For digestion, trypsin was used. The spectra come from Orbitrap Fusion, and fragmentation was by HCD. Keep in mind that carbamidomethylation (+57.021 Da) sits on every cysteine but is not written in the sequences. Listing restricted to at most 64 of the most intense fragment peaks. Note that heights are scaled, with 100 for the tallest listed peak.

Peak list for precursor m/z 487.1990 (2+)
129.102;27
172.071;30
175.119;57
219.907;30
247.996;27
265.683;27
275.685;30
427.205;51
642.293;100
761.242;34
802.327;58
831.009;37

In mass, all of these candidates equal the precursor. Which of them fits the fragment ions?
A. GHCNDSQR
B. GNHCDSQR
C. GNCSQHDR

Best fit: C
Match counts for b and y ions: 1 for A, 3 for B and 5 for C.

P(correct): 99%
Matched peaks: 175.119 = y1+, 427.205 = y3+, 642.293 = y5+, 802.327 = y6+, 172.071 = b2+